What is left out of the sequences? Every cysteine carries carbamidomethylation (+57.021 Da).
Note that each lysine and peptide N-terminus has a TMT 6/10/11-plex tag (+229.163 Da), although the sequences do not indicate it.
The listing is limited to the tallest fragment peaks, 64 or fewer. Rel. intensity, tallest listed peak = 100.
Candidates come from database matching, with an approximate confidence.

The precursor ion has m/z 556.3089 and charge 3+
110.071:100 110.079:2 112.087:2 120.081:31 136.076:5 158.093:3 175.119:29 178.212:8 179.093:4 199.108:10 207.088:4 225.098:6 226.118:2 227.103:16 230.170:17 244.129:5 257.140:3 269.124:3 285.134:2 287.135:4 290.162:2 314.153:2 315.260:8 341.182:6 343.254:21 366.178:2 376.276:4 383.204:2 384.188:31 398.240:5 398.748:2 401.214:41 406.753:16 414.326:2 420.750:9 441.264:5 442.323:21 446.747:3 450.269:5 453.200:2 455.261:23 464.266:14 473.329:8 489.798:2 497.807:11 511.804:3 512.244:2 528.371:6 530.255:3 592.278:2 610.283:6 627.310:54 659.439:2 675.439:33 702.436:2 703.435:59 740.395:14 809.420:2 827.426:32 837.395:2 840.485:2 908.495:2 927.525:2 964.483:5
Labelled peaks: 175.119 (y1), 401.214 (y3), 530.255 (y4), 627.310 (y5), 740.395 (y6), 827.426 (y7), 964.483 (y8), 343.254 (b1), 442.323 (b2), 703.435 (b4), 840.485 (b5), 420.750 (b5(2+)), 927.525 (b6), 464.266 (b6(2+)), 158.093 (y1-17), 287.135 (y2-17), 383.204 (y3-18), 384.188 (y3-17), 512.244 (y4-18), 610.283 (y5-17), 809.420 (y7-18), 455.261 (b6-18(2+)), 511.804 (b7-18(2+)), 315.260 (a1), 414.326 (a2), 528.371 (a3), 675.439 (a4), 199.108 (int PE-28), 207.088 (int HS-18), 225.098 (int HS), 227.103 (int PE), 257.140 (int FH-28), 285.134 (int FH), 453.200 (int PEPE), 110.071 (immonium H), 112.087 (immonium R-17), 120.081 (immonium F), 230.170 (cleaved tag)
Suggested sequence: LVNFHSLPEPER
Certainty: 0.99
Chemical formula: C73[13C]4H120N19[15N]O21 | Calculated monoisotopic mass: 1665.9041 Da | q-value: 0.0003 | From protein: Ryanodine receptor 1 (Ryr1, E9PZQ0) | Position in protein: 908-919 | Protein's organism: Mus musculus | Observed mass: 1665.905 Da | Peptide ends: one end was not made by the enzyme

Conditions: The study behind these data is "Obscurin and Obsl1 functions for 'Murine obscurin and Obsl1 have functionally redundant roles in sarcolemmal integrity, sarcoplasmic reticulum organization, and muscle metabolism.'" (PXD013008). The biological source of the sample is Mus musculus. Conditions of this sample: run type: fraction series; material: tibialis anterior muscle. Digestion was done with trypsin. Tandem mass spectra were obtained on LTQ Orbitrap Elite by means of HCD fragmentation.